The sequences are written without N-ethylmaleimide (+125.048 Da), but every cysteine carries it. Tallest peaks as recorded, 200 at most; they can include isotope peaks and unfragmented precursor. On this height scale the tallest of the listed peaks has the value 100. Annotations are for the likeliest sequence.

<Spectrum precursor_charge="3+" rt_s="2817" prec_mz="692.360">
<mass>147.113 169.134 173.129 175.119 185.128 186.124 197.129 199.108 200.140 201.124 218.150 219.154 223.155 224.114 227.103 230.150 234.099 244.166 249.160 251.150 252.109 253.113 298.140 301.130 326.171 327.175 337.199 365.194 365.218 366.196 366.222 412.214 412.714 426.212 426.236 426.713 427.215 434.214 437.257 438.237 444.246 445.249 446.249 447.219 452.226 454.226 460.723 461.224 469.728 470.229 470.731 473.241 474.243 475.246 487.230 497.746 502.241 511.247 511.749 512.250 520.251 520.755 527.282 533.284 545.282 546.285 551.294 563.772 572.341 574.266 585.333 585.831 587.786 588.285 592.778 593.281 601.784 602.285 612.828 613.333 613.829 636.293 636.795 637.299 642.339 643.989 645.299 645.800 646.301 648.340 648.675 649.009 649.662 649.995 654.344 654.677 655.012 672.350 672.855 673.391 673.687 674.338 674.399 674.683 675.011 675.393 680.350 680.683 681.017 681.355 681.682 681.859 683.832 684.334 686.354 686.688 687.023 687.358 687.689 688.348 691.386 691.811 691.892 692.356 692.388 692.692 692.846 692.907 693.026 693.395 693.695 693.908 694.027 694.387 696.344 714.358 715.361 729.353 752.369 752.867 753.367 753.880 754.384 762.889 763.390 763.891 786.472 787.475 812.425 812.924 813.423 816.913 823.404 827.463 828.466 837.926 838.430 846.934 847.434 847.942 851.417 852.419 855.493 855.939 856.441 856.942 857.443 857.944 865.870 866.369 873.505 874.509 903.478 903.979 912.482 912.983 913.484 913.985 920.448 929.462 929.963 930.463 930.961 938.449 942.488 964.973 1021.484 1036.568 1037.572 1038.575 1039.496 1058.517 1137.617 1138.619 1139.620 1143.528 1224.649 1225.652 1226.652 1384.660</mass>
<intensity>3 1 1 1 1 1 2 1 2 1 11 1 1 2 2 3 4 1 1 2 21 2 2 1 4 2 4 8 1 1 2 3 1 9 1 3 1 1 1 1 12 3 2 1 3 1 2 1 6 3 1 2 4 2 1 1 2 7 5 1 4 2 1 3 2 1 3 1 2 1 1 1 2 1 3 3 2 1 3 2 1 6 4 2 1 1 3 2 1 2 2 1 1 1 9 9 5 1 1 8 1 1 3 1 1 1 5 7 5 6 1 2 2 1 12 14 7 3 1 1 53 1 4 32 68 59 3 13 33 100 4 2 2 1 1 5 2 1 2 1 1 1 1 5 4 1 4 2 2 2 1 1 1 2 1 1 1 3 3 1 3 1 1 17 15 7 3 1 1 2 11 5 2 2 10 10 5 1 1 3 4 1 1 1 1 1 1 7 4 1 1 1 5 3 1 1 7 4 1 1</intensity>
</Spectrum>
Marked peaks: {"147.113": "y1", "199.108": "internal PE-CO", "200.140": "y2-H2O", "201.124": "y2-NH3", "218.150": "y2", "219.154": "y2 iso1", "223.155": "internal HL-CO", "224.114": "a3", "227.103": "internal PE", "230.150": "internal TK", "234.099": "b3-H2O", "251.150": "internal HL", "252.109": "b3", "253.113": "b3 iso1", "298.140": "internal PEA", "301.130": "internal YH", "337.199": "y6++", "365.194": "b4", "366.196": "b4 iso1", "426.212": "b8++", "426.236": "y4-H2O", "426.713": "b8++ iso1", "427.215": "b8++ iso2", "434.214": "b5-H2O", "437.257": "y8++", "444.246": "y4", "445.249": "y4 iso1", "446.249": "y4 iso2", "452.226": "b5", "460.723": "b9-H2O++", "461.224": "b9-H2O++ iso1", "469.728": "b9++", "470.229": "b9++ iso1", "470.731": "b9++ iso2", "487.230": "internal SVYH", "511.247": "b10-H2O++", "511.749": "b10-H2O++ iso1", "512.250": "b10-H2O++ iso2", "520.251": "b10++", "520.755": "b10++ iso1", "533.284": "b6-H2O", "551.294": "b6", "572.341": "y5", "592.778": "b11-H2O++", "593.281": "b11-H2O++ iso1", "601.784": "b11++", "602.285": "b11++ iso1", "612.828": "y11++", "613.333": "y11++ iso1", "613.829": "y11++ iso2", "636.293": "b12-H2O++", "636.795": "b12-H2O++ iso1", "637.299": "b12-H2O++ iso2", "645.299": "b12++", "645.800": "b12++ iso1", "646.301": "b12++ iso2", "654.344": "y17+++", "654.677": "y17+++ iso1", "655.012": "y17+++ iso2", "672.350": "y12-H2O++", "672.855": "y12-H2O++ iso1", "673.391": "y6", "674.399": "y6 iso1", "686.354": "precursor-H2O+++", "686.688": "precursor-H2O+++ iso1", "687.023": "precursor-H2O+++ iso2", "687.358": "precursor-H2O+++ iso3", "692.356": "precursor+++", "692.692": "precursor+++ iso1", "693.026": "precursor+++ iso2", "696.344": "b7-H2O", "714.358": "b7", "715.361": "b7 iso1", "752.369": "b14++", "752.867": "b14++ iso1", "753.367": "b14++ iso2", "753.880": "y13-H2O++", "754.384": "y13-H2O++ iso1", "762.889": "y13++", "763.390": "y13++ iso1", "763.891": "y13++ iso2", "786.472": "y7", "787.475": "y7 iso1", "812.425": "y14++", "812.924": "y14++ iso1", "813.423": "y14++ iso2", "846.934": "y15-H2O++", "847.434": "y15-H2O++ iso1", "847.942": "y15-H2O++ iso2", "851.417": "b8", "852.419": "b8 iso1", "855.493": "y8-H2O", "855.939": "y15++", "856.441": "y15++ iso1", "856.942": "y15++ iso2", "857.443": "y15++ iso3", "873.505": "y8", "874.509": "y8 iso1", "903.478": "y16-H2O++", "903.979": "y16-H2O++ iso1", "912.482": "y16++", "912.983": "y16++ iso1", "913.484": "y16++ iso2", "913.985": "y16++ iso3", "929.462": "b17++", "929.963": "b17++ iso1", "930.463": "b17++ iso2", "930.961": "b17++ iso3", "938.449": "b9", "964.973": "b18++", "1021.484": "b10-H2O", "1036.568": "y9", "1037.572": "y9 iso1", "1038.575": "y9 iso2", "1039.496": "b10", "1137.617": "y10", "1138.619": "y10 iso1", "1139.620": "y10 iso2", "1224.649": "y11", "1225.652": "y11 iso1", "1226.652": "y11 iso2", "1384.660": "b13-H2O"}
Top hit: GGHLSVYHSTYSITKPEAK
Assignment confidence: 99%
Elemental formula: C93H143N25O29; Matched intensity: 61%; Cleavages seen: 16 of 18; Protein match: Splicing factor SRp54 (Srp54, O61646); Measured neutral mass: 2074.058 Da; Order taken from the database: P16-E17

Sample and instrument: The sample comes from Drosophila melanogaster. Sample conditions: strain: S2R+; material: cells; silac mix: Hakai knockdown (heavy) vs lacZ control knockdown (light), forward. The digesting enzyme was trypsin. Acquisition details: instrument Q Exactive Plus, fragmentation HCD.